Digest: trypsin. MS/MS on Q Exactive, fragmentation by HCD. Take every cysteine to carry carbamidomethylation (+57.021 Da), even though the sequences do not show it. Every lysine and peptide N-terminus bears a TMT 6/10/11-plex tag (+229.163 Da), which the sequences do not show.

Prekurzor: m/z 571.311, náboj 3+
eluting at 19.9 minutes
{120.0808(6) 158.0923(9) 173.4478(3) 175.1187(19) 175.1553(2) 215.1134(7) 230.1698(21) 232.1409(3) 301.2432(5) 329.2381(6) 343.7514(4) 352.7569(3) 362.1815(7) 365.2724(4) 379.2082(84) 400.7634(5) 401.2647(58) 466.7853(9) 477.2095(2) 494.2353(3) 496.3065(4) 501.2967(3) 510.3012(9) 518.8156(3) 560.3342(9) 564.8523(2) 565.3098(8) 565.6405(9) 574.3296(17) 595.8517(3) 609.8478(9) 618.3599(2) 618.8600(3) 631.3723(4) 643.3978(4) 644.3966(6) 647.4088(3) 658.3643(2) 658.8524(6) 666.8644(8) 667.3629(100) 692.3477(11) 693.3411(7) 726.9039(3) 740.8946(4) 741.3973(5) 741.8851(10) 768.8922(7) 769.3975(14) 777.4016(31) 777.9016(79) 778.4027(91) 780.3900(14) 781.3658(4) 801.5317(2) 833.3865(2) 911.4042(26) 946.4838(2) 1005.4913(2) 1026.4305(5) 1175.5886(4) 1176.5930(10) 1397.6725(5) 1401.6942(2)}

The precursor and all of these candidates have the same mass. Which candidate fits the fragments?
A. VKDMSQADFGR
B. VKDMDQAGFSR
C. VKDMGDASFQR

The answer is A, VKDMSQADFGR.

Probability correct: 99%
Fragment assignments: {"667.3629": "b8++", "379.2082": "y3+", "401.2647": "b3++", "911.4042": "y8+", "230.1698": "whole tag", "175.1187": "y1+", "574.3296": "b6++", "692.3477": "y10++", "609.8478": "b7++", "565.6405": "p-NH3+++", "466.7853": "b4++", "158.0923": "y1-NH3+", "510.3012": "b5++", "565.3098": "p-H2O+++", "215.1134": "y2-NH3+", "362.1815": "y3-NH3+", "658.8524": "b8-NH3++", "329.2381": "b1+", "120.0808": "imm F", "301.2432": "a1+", "1026.4305": "y9+", "741.3973": "b9++ M+1", "740.8946": "b9++", "343.7514": "b2++", "494.2353": "y4+", "501.2967": "b5-H2O++", "232.1409": "y2+", "477.2095": "y4-NH3+"}